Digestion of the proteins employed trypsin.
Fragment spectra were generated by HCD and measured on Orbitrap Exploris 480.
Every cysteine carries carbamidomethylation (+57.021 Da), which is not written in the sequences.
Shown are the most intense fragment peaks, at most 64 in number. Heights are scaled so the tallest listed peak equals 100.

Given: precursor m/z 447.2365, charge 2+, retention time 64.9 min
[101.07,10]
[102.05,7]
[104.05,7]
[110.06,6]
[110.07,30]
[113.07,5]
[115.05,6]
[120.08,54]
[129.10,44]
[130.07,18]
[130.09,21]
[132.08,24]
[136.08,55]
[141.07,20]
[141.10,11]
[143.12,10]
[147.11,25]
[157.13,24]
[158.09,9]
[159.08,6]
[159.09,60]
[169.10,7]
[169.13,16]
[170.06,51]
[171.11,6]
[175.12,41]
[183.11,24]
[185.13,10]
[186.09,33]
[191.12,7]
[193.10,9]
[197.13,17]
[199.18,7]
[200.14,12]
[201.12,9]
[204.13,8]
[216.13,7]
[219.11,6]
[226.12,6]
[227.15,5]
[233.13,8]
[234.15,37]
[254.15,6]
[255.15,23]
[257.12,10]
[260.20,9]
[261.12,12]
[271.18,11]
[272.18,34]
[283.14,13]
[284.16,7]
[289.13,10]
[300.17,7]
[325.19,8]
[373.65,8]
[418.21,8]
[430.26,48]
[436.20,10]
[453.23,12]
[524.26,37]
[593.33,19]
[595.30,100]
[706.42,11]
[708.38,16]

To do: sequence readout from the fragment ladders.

Precursor m/z 447.2365 at 2+ works out to 892.458 Da neutral mass.

y ladder as read from the C-terminus, with water plus a proton (19.018) as the base:
y1 175.12: +156.10 = R
y3 453.23: +278.11 = perhaps D + Y, or F + M (order unknown)
y4 524.26: +71.03 = A
y5 595.30: +71.04 = A
y6 708.38: +113.08 = L/I
Last y -> MH+ (whole peptide): 185.09 = perhaps A + N, or G + Q (order unknown)

For the b series, read from the N-terminus and start from a proton (1.007):
b(n) 115.05: +114.04 = maybe N, or G + G
b(n) 186.09: +71.04 = A

Combined: [gap 114.04]ALAA[gap 278.11]R. These steps give only the mass of each gap. Each L may be isoleucine.

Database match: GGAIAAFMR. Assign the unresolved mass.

114.04: GG, 114.043 by calculation
278.11: FM, 278.109 by calculation
Whole peptide: calculated 892.459 Da, measured 892.458.

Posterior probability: 0.99
Fragment annotation: 104.05 -> immonium M, 115.05 -> b2+, 120.08 -> immonium F, 158.09 -> a3+, 175.12 -> y1+, 186.09 -> b3+, 289.13 -> y2-NH3+, 436.20 -> y3-NH3+, 453.23 -> y3+, 524.26 -> y4+, 595.30 -> y5+, 708.38 -> y6+